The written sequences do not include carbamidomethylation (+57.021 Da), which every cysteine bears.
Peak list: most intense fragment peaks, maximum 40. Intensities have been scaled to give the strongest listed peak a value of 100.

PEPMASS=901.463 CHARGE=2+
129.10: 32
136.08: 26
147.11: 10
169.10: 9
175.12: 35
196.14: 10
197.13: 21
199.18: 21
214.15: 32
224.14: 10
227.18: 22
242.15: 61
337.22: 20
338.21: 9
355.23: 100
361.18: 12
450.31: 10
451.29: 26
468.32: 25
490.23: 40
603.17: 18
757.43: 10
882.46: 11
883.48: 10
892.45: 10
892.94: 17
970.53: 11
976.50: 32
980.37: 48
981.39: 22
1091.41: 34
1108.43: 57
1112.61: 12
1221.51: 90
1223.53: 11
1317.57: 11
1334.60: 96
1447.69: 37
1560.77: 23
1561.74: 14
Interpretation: QLLILLQNCTDEGER
Estimated probability: 99%
Mods: only the fixed ones; Molecular formula: C75H128N22O27S; Theoretical neutral mass: 1800.9040 Da; Matched intensity: 77%; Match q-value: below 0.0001; Protein match: Ribonuclease P/MRP protein subunit POP5 (POP5, Q969H6); Protein positions: 121-135; Protein's organism: Homo sapiens; Order not shown by the fragments: Q1-L2, N8-D11, G13-E14
Peak annotations: 175.12 [y1], 361.18 [y3], 490.23 [y4], 980.37 [y8], 1108.43 [y9], 1221.51 [y10], 1334.60 [y11], 1447.69 [y12], 1560.77 [y13], 242.15 [b2], 355.23 [b3], 468.32 [b4], 1091.41 [y9-NH3], 1317.57 [y11-NH3], 224.14 [b2-H2O], 337.22 [b3-H2O], 338.21 [b3-NH3], 450.31 [b4-H2O], 451.29 [b4-NH3], 214.15 [a2], 892.45 [prec-H2O^2], 892.94 [prec-NH3^2], 199.18 [LL-CO internal], 227.18 [LL internal]

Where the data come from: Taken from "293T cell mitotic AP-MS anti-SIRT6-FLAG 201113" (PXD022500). Origin (species): Homo sapiens. Recorded for this sample: strain: HEK293T; material: cells; treatment: paclitaxel (mitotic arrest); time: mitosis; medium: DMEM with 10% fetal bovine serum; extract: anti-FLAG immunoprecipitation, in-gel digest. The proteins had been digested by trypsin. For these measurements the instrument was Q Exactive HF and fragmentation was done by HCD.